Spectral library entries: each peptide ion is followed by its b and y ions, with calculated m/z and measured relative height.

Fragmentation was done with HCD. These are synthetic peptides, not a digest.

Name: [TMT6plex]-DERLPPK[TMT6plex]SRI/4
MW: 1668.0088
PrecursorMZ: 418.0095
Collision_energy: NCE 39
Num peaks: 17
132.102 1 y1
309.538 2 y6+++
315.674 27 b3++
345.197 100 b1
366.750 1 y4++
372.216 7 b4++
375.235 2 y3
415.276 14 y5++
420.742 2 b5++
432.268 5 b7+++
442.280 30 y9+++
461.278 6 b8+++
463.803 42 y6++
474.240 9 b2
520.345 7 y7++
769.464 4 b9++
829.546 1 y5

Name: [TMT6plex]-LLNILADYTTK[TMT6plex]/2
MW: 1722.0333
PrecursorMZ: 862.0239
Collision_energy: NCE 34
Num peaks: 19
343.254 71 b1
376.276 45 y1
456.338 55 b2
477.323 27 y2
570.381 85 b3
578.371 30 y3
683.465 68 b4
741.434 100 y4
796.549 52 b5
856.461 39 y5
867.586 31 b6
927.498 69 y6
982.613 69 b7
1040.583 60 y7
1145.677 13 b8
1153.667 18 y8
1246.724 6 b9
1267.710 30 y9
1380.794 29 y10

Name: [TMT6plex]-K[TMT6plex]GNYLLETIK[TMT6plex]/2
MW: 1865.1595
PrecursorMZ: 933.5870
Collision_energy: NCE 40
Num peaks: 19
376.276 100 y1
489.360 29 y2
517.824 24 b5++
574.366 16 b6++
587.428 43 b1
590.407 35 y3
638.887 19 b7++
644.450 12 b2
719.450 23 y4
758.492 44 b3
832.534 21 y5
921.556 45 b4
945.618 8 y6
1034.640 47 b5
1108.682 6 y7
1147.724 38 b6
1276.767 42 b7
1279.746 15 y9
1377.814 24 b8

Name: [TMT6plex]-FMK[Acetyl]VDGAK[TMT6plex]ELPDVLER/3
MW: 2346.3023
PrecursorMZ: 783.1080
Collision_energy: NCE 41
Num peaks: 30
175.119 83 y1
304.162 8 y2
339.696 4 b3++
377.239 47 b1
417.246 10 y3
508.279 26 b2
516.314 100 y4
631.341 4 y5
664.393 4 y9++
678.385 37 b3
689.402 9 b8++
728.422 53 y11++
753.923 27 b9++
777.453 11 b4
785.936 2 y12++
810.465 14 b10++
835.470 4 y13++
841.478 18 y7
892.480 31 b5
916.505 27 b12++
920.523 3 y14++
949.501 4 b6
966.039 2 b13++
970.520 8 y8
986.043 5 y15++
1020.539 6 b7
1022.581 2 b14++
1087.103 2 b15++
1455.837 4 y11
1570.864 2 y12

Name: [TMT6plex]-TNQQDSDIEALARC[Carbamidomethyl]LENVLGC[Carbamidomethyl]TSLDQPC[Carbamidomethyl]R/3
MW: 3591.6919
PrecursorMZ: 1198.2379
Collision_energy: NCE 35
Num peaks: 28
175.119 15 y1
331.218 12 b1
432.202 15 y3
445.261 8 b2
560.261 100 y4
573.319 8 b3
701.378 8 b4
816.405 31 b5
836.429 4 b13++
875.404 4 y7
903.437 4 b6
916.444 4 b14++
1018.464 31 b7
1037.507 12 b16++
1094.529 12 b17++
1131.548 8 b8
1144.063 8 b18++
1167.062 12 y20++
1193.504 15 y10
1200.605 8 b19++
1231.583 4 y21++
1260.591 12 b9
1288.125 27 y22++
1306.588 15 y11
1331.628 8 b10
1405.656 4 y12
1517.226 23 b25++
1519.699 8 y13

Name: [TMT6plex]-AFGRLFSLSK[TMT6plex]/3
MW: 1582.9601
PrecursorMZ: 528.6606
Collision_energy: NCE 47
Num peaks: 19
301.207 64 b1
331.203 37 b4++
376.276 47 y1
387.745 4 b5++
448.276 36 b2
461.279 3 b6++
463.308 100 y2
504.795 10 b7++
505.297 34 b3
561.337 2 b8++
568.853 2 y8++
576.392 35 y3
604.853 7 b9++
642.387 7 y9++
661.398 2 b4
663.424 45 y4
810.492 20 y5
923.576 9 y6
1008.583 2 b7

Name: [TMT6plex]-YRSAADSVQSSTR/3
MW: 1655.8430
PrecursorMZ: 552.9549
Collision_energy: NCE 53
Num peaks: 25
175.119 69 y1
275.171 30 b2++
276.167 12 y2
318.687 7 b3++
354.206 4 b4++
363.199 12 y3
389.724 7 b5++
393.234 20 b1
447.238 100 b6++
450.231 24 y4
490.754 23 b7++
540.288 3 b8++
549.335 3 b2
578.289 14 y5
604.317 3 b9++
636.367 1 b3
677.358 4 y6
707.404 2 b4
764.390 10 y7
879.417 3 y8
893.468 16 b6
950.454 2 y9
980.500 4 b7
1079.568 1 b8
1108.523 2 y11

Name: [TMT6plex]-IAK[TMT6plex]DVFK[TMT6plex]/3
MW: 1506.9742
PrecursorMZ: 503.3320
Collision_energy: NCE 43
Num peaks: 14
343.254 40 b1
376.276 56 y1
386.278 5 b3++
414.291 20 b2
443.792 100 b4++
493.326 11 b5++
523.344 42 y2
547.852 8 y5++
566.860 9 b6++
583.371 32 y6++
622.413 40 y3
737.440 21 y4
886.576 7 b4
1165.734 2 y6